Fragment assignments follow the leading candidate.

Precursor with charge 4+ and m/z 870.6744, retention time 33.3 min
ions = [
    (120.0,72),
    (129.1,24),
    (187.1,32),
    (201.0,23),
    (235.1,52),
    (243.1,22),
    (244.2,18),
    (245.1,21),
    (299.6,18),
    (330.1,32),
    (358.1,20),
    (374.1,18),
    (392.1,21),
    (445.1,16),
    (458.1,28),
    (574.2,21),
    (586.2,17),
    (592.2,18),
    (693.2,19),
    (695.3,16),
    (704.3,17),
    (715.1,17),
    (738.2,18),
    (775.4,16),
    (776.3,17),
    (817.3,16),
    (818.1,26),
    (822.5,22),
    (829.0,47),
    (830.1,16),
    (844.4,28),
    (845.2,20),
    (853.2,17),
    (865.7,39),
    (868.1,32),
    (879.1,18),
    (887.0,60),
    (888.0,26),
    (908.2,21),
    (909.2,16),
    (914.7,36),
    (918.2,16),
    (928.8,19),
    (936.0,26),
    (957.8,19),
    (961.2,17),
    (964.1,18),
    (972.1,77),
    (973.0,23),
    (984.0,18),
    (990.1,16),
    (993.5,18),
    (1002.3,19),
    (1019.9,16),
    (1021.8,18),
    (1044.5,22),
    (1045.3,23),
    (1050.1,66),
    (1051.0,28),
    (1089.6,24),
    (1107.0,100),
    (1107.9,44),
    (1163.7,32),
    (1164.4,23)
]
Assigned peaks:
- 458.1: y3
- 586.2: y4
- 358.1: y5(2+)
- 844.4: y6
- 1044.5: y8
- 887.0: y14(2+)
- 972.1: y16(2+)
- 1021.8: y17(2+)
- 1050.1: y18(2+)
- 1107.0: y19(2+)
- 1163.7: y20(2+)
- 776.3: y20(3+)
- 829.0: y22(3+)
- 914.7: y25(3+)
- 235.1: b2
- 592.2: b5
- 868.1: b7
- 330.1: b3-18
- 574.2: b5-18
- 120.0: immonium F
- 845.2: y6 iso1
Suggested sequence: FSIEDFEGAGTINGVAVHEFSIDSLEEKPWR (prob. 0.99)
PTMs: none
Calculated mass: 3478.6681 Da
Error: +0.1 ppm
Bonds covered: 16 of 30
Source protein: Factor interacting with poly(A) polymerase 1 (Fip1, Q9VN31)
Location: 201-231
Precursor neutral mass: 3478.668 Da
Residues whose order the peaks leave open: F1-S2, I3-D5, G8-A9, G10-T11, A16-V17, H18-D23, S24-L25, P29-R31

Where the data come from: Species listed for the study: Drosophila melanogaster and Homo sapiens. Recorded for this sample: strain: S2. The enzyme used for digestion was trypsin. MS instrument: Orbitrap Fusion. MS2 resolution: low (0.5 m/z tolerance).